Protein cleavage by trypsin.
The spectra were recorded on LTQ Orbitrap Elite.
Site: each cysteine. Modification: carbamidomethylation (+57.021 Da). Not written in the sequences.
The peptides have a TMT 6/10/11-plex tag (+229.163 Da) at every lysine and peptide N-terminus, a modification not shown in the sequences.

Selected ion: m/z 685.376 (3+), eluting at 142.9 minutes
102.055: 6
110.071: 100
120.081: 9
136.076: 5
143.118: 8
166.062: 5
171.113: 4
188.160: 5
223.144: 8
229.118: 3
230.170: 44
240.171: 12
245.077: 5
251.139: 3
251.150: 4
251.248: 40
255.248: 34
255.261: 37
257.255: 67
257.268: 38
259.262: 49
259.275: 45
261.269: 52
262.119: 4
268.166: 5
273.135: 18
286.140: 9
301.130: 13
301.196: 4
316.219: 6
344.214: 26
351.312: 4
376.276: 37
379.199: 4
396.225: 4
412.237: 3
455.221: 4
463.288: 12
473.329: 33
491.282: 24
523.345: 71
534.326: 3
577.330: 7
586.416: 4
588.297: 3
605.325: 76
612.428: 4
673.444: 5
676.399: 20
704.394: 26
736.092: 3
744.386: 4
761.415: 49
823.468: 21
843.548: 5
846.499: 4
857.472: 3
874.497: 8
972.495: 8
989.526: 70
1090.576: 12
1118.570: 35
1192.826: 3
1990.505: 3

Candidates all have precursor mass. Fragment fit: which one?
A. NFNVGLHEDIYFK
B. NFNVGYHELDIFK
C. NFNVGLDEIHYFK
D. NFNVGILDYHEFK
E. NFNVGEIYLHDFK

C
Matching the b and y ions to the spectrum gives 8 for A, 7 for B, 12 for C, 8 for D and 7 for E.

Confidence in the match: 0.99
Assigned peaks:
102.055,immonium E
110.071,immonium H
120.081,immonium F
136.076,immonium Y
143.118,internal GL-28
171.113,internal GL
229.118,internal LD
230.170,intact tag
245.077,internal DE
251.150,internal IH
262.119,internal FN
273.135,internal HY-28
286.140,internal GLD
301.130,internal HY
316.219,a(1)
344.214,b(1)
376.276,y(1)
412.237,y(4)^2
463.288,a(2)
491.282,b(2)
523.345,y(2)
577.330,a(3)
588.297,b(3)-17
605.325,b(3)
676.399,a(4)
704.394,b(4)
744.386,b(5)-17
761.415,b(5)
823.468,y(4)
846.499,a(6)
857.472,b(6)-17
874.497,b(6)
972.495,b(7)-17
989.526,b(7)
1090.576,a(8)
1118.570,b(8)